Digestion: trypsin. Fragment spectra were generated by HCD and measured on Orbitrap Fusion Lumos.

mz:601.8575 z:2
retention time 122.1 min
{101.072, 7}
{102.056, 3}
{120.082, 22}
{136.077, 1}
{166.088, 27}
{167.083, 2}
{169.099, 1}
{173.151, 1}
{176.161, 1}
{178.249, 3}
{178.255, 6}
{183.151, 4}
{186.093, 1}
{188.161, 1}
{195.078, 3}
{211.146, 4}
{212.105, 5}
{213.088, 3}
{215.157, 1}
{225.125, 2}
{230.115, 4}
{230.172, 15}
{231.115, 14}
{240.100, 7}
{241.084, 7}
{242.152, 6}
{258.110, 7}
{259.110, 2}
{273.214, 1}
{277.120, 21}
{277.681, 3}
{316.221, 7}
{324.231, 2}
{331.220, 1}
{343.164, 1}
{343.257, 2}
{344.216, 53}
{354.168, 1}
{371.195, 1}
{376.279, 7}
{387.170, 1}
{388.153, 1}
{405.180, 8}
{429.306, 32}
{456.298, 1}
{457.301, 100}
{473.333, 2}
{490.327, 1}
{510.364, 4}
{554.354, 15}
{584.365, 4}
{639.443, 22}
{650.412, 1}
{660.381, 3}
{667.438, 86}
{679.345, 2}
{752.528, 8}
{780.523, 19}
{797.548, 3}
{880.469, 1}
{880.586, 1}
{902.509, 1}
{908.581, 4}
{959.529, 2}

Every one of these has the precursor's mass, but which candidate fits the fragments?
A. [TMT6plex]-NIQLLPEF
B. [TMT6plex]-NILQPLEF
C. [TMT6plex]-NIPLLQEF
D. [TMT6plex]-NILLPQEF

It's C: [TMT6plex]-NIPLLQEF. Counting the matched b and y ions gives 4 for A, 4 for B, 7 for C and 5 for D.

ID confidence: 99%
Ion assignments: 101.07 immonium Q; 102.06 immonium E; 120.08 immonium F; 166.09 y1; 183.15 int IP-CO; 211.15 int IP; 230.12 int QE-CO; 230.17 whole tag; 240.10 int QE-H2O; 242.15 int LQ; 258.11 int QE; 277.12 y2-H2O; 316.22 a1; 324.23 int IPL; 344.22 b1; 371.20 int LQE; 405.18 y3-H2O; 429.31 a2; 457.30 b2; 554.35 b3; 639.44 a4; 650.41 b4-NH3; 667.44 b4; 752.53 a5; 780.52 b5; 880.59 a6; 908.58 b6